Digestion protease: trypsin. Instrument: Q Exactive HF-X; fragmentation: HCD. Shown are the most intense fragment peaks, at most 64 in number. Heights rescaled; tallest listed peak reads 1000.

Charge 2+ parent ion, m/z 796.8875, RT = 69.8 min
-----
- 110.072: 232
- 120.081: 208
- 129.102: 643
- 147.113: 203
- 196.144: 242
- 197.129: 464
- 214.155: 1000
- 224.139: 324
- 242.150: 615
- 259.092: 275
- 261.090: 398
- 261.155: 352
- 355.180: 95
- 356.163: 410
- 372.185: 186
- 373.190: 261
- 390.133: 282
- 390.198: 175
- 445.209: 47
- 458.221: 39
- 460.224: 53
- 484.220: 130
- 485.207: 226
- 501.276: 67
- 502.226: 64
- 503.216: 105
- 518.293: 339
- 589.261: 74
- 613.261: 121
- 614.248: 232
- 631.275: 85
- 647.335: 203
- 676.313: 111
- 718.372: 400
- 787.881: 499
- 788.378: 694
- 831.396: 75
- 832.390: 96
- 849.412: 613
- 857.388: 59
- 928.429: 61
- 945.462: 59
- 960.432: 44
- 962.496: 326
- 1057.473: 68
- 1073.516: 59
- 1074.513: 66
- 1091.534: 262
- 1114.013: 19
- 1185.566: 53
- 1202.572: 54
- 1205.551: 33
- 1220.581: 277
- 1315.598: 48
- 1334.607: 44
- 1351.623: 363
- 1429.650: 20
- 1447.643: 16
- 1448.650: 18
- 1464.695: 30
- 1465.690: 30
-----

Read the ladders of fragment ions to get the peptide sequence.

With m/z 796.8875 and charge 2+, the precursor has a neutral mass of 1591.760 Da.

y series, read from the C-terminus, starting from water plus a proton (19.018):
y1 147.113: +128.095 = K
y2 261.155: +114.042 = N
y3 390.198: +129.043 = E
y4 518.293: +128.095 = K
y5 647.335: +129.042 = E
y6 718.372: +71.037 = A
y7 849.412: +131.040 = M
y8 962.496: +113.084 = L/I
y9 1091.534: +129.038 = E
y10 1220.581: +129.047 = E
y11 1351.623: +131.042 = M
y12 1464.695: +113.072 = L/I
Whole peptide (MH+) minus the last y ion: 128.07 = Q

b ladder (N-terminus first), start = proton (1.007):
b2 242.150: +241.143 = a gap that fits L/I + Q (order open)
b3 373.190: +131.040 = M
b5 631.275: +258.085 = perhaps E + E

The spectrum matches QLMEEIMAEKENK, whose calculated mass is 1591.759 Da. The ladders do not distinguish L from I.

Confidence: 0.99
Peak assignments: 129.102 is y1-H2O; 147.113 is y1; 214.155 is a2; 224.139 is b2-H2O; 242.150 is b2; 259.092 is internal-EE; 261.090 is internal-ME; 261.155 is y2; 355.180 is b3-H2O; 356.163 is b3-NH3; 372.185 is y3-H2O; 373.190 is b3; 390.133 is internal-MEE; 390.198 is y3; 445.209 is internal-EIMA; 458.221 is internal-AEKE; 460.224 is internal-MAEK; 484.220 is b4-H2O; 485.207 is b4-NH3; 503.216 is internal-LMEE; 518.293 is y4; 613.261 is b5-H2O; 614.248 is b5-NH3; 631.275 is b5; 647.335 is y5; 676.313 is y11++; 718.372 is y6; 787.881 is precursor-H2O++; 788.378 is precursor-NH3++; 831.396 is y7-H2O; 832.390 is y7-NH3; 849.412 is y7; 857.388 is b7-H2O; 928.429 is b8-H2O; 945.462 is y8-NH3; 962.496 is y8; 1057.473 is b9-H2O; 1074.513 is y9-NH3; 1091.534 is y9; 1185.566 is b10-H2O; 1202.572 is y10-H2O; 1220.581 is y10; 1315.598 is b11-NH3; 1351.623 is y11; 1464.695 is y12; 1465.690 is y12 iso1